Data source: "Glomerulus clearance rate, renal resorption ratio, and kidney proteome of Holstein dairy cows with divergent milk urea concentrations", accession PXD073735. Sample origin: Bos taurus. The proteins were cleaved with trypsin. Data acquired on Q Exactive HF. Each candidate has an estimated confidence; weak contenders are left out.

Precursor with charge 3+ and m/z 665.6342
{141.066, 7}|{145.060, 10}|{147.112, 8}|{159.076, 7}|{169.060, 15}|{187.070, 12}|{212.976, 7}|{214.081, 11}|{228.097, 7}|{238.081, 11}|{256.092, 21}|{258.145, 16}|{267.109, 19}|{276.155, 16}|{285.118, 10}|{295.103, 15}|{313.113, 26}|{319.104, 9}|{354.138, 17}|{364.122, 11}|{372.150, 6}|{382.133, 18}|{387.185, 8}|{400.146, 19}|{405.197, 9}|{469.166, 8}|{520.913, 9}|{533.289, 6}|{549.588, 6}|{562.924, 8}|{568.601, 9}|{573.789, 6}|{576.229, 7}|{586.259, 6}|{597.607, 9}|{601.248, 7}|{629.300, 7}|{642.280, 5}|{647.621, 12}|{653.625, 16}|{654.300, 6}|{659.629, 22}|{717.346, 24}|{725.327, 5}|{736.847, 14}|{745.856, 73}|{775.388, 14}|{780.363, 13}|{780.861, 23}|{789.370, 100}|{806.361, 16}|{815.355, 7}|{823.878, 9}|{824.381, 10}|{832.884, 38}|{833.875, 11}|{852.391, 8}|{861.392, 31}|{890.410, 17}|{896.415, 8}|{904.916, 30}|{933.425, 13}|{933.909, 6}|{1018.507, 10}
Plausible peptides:
  EGSGSSGTGEQKDNQKEEK (confidence 99%)
Molecular formula: C77H127N25O37
Monoisotopic mass: 1993.8825 Da
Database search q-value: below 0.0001
Order not shown by the fragments: T8-E10, N14-Q15
Fragment ions:
{141.066, 7} [?]|{145.060, 10} [internal GS]|{147.112, 8} [y(1)]|{159.076, 7} [a(2)]|{169.060, 15} [b(2)-H2O]|{187.070, 12} [b(2)]|{212.976, 7} [?]|{214.081, 11} [?]|{228.097, 7} [?]|{238.081, 11} [?]|{256.092, 21} [b(3)-H2O]|{258.145, 16} [y(2)-H2O]|{267.109, 19} [?]|{276.155, 16} [y(2)]|{285.118, 10} [?]|{295.103, 15} [?]|{313.113, 26} [b(4)-H2O]|{319.104, 9} [?]|{354.138, 17} [?]|{364.122, 11} [?]|{372.150, 6} [?]|{382.133, 18} [?]|{387.185, 8} [y(3)-H2O]|{400.146, 19} [b(5)-H2O]|{405.197, 9} [y(3)]|{469.166, 8} [?]|{520.913, 9} [?]|{533.289, 6} [y(4)]|{549.588, 6} [?]|{562.924, 8} [?]|{568.601, 9} [?]|{573.789, 6} [y(9)²⁺]|{576.229, 7} [?]|{586.259, 6} [?]|{597.607, 9} [?]|{601.248, 7} [?]|{629.300, 7} [y(10)-H2O²⁺]|{642.280, 5} [?]|{647.621, 12} [?]|{653.625, 16} [?]|{654.300, 6} [?]|{659.629, 22} [precursor-H2O³⁺]|{717.346, 24} [y(12)²⁺]|{725.327, 5} [?]|{736.847, 14} [y(13)-H2O²⁺]|{745.856, 73} [y(13)²⁺]|{775.388, 14} [y(6)]|{780.363, 13} [y(14)-H2O²⁺]|{780.861, 23} [y(14)-NH3²⁺]|{789.370, 100} [y(14)²⁺]|{806.361, 16} [?]|{815.355, 7} [?]|{823.878, 9} [y(15)-H2O²⁺]|{824.381, 10} [y(15)-NH3²⁺]|{832.884, 38} [y(15)²⁺]|{833.875, 11} [?]|{852.391, 8} [y(16)-H2O²⁺]|{861.392, 31} [y(16)²⁺]|{890.410, 17} [y(7)]|{896.415, 8} [?]|{904.916, 30} [y(17)²⁺]|{933.425, 13} [y(18)²⁺]|{933.909, 6} [?]|{1018.507, 10} [y(8)]